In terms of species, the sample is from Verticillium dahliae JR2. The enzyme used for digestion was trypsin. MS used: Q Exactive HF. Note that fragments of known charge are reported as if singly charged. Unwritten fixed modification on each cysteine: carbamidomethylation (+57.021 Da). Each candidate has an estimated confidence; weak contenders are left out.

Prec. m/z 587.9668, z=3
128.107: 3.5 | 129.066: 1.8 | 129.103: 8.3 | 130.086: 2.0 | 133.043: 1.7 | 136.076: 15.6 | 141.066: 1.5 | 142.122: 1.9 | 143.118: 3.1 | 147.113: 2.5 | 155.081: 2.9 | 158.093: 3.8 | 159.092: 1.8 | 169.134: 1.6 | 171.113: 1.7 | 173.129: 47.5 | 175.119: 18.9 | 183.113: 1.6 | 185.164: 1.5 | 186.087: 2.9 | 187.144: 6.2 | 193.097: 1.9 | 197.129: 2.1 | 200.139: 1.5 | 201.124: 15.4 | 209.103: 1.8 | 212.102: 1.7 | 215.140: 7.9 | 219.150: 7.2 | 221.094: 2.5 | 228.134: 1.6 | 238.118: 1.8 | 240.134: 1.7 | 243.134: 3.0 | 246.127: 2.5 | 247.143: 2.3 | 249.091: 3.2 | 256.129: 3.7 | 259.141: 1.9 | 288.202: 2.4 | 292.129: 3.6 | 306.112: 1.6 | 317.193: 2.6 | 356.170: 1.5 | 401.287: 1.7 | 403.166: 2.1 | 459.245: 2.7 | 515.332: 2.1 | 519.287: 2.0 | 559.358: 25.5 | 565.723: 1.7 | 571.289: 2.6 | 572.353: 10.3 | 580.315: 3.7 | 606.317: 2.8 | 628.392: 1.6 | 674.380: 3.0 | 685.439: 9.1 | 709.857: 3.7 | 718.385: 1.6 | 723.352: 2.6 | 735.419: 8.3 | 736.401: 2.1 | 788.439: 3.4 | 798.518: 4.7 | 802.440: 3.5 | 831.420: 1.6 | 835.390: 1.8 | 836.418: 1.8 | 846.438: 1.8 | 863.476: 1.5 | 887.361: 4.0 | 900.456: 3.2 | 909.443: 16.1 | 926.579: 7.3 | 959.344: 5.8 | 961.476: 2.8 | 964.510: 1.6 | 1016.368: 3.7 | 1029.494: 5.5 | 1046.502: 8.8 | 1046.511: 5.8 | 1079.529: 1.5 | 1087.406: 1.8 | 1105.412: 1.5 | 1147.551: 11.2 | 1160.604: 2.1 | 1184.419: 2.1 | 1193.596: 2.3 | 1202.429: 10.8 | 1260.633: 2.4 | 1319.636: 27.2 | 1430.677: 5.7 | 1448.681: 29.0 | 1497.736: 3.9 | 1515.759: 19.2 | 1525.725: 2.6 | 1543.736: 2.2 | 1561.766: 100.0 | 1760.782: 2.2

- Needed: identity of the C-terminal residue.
  R (arginine).

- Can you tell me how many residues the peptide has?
  Its length is 15 residues.

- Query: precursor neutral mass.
  1760.879 Da, which is the difference m/z − 1.00728 multiplied by 3.

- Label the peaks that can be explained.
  {"175.119": "y1 +R", "317.193": "y3 +AA", "788.439": "y7", "459.245": "y8^2 +E", "1319.636": "y11 +CLE", "1448.681": "y12 +E", "1561.766": "y13 +L", "201.124": "b2 +TV", "723.352": "b12^2", "158.093": "y1-17", "900.456": "y8-17", "1029.494": "y9-17", "1430.677": "y12-18", "183.113": "b2-18", "173.129": "a2", "215.140": "int. LE-28", "243.134": "int. LE", "403.166": "int. LEC", "133.043": "C(cam) immonium"}

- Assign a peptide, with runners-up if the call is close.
    TVLECLEESRVEAAR (99%)

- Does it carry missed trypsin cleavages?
  Yes, 1; the enzyme did not cut after R10.

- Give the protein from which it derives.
  Vesicular-fusion protein SEC18 (BJF96_g476, A0A2J8CH94), residues 815 to 829.

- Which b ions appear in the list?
  b2 and b12.

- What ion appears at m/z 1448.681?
  The peak at m/z 1448.681 comes from y12, that is, the last 12 residues (ECLEESRVEAAR), charge 1+.